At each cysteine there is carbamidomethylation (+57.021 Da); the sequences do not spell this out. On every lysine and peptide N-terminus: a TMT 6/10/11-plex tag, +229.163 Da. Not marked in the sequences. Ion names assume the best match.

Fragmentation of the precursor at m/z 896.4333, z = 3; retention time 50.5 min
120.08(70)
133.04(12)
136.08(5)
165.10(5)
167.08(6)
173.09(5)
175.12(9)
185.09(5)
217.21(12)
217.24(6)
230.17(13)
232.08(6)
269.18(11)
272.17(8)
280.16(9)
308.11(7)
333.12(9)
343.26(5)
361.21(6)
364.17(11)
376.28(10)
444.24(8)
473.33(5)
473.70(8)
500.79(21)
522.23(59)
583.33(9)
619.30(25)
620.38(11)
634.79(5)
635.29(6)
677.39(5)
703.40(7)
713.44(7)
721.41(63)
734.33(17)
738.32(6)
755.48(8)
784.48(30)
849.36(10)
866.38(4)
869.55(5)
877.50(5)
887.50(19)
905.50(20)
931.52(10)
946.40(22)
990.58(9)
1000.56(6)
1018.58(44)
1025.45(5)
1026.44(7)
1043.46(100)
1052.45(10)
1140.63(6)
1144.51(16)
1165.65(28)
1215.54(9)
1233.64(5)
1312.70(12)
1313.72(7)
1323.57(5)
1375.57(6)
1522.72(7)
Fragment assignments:
y1 +R 175.12
y5 619.30
y6 +D 734.33
y7 +D 849.36
y8 +P 946.40
y8++ 473.70
y9 +P 1043.46
y9++ 522.23
y10 +T 1144.51
y11 +A 1215.54
y12 +C 1375.57
b4 721.41
b6 +PS 905.50
b7 +I 1018.58
b8 +F 1165.65
b9 +F 1312.70
y9-H2O 1025.45
y9-NH3 1026.44
b4-H2O 703.40
b7-H2O 1000.56
a6 877.50
a7 990.58
PS-H2O internal 167.08
AT internal 173.09
PS internal 185.09
CA internal 232.08
FC internal 308.11
CAT internal 333.12
F immonium 120.08
C(cam) immonium 133.04
Y immonium 136.08
tag ion 230.17
Proposed sequence: YNLTPSIFFCATPPDDGNLCR, probability 99%
Modified residues: only the fixed ones | Protein's organism: Rattus norvegicus | Order not fixed by the main ion series: Y1-T4, P5-S6, G17-C20

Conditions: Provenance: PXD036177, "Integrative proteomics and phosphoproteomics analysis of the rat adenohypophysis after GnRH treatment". The origin of the sample is Rattus norvegicus. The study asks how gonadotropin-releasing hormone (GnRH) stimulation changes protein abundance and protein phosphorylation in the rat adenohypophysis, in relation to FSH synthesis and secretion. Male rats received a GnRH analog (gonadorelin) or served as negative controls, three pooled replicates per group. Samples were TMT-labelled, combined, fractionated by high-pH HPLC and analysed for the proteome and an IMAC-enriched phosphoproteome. Sample details: material: adenohypophysis; multiplexed conditions: negative control and GnRH (gonadorelin) treated. The digestion used trypsin. Instrument used: Q Exactive HF. Fragmentation used: HCD.